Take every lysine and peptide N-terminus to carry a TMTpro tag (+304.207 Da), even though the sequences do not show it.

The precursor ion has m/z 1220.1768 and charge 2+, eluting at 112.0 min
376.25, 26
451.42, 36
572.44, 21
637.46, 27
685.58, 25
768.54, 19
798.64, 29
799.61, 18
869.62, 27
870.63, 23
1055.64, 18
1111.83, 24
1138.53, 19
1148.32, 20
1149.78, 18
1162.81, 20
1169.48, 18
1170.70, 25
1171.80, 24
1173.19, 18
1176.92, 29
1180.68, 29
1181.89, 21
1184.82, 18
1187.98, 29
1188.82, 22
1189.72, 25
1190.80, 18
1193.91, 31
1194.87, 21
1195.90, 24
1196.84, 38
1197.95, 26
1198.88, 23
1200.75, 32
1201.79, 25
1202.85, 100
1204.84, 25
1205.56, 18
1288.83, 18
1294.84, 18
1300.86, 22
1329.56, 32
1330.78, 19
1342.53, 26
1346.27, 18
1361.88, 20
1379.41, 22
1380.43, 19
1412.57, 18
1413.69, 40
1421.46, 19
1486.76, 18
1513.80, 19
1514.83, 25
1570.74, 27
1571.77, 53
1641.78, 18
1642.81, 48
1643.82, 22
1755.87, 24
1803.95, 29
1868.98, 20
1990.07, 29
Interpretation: APVLLAGTADGNTWMWK - 0.90
Mods: only the fixed ones; Elemental formula: C100[13C]14H177N23[15N]4O29S; Error: +4.6 ppm; Share of listed intensity explained: 19%; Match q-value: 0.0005; Observed mass: 2438.339 Da; Residues whose order the peaks leave open: P2-V3, T8-N12, T13-W14
Interpreted peaks:
| m/z | ion |
|---|---|
| 451.42 | y1 |
| 637.46 | y2 |
| 768.54 | y3 |
| 1055.64 | y5 |
| 1513.80 | y10 |
| 1570.74 | y11 |
| 1641.78 | y12 |
| 376.25 | b1 |
| 572.44 | b3 |
| 685.58 | b4 |
| 798.64 | b5 |
| 869.62 | b6 |
| 799.61 | b5 13C |

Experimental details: Taxon: Homo sapiens. Trypsin digestion with RapiGest, TMTpro 16plex labelling, C18 SPE, Accucore150 column 180 min gradient, Orbitrap Fusion Lumos, MS3 TMT with real-time search. Digestion of the proteins employed trypsin. Which instrument and fragmentation? Orbitrap Fusion Lumos and CID. MS2 resolution: low (0.5 m/z tolerance).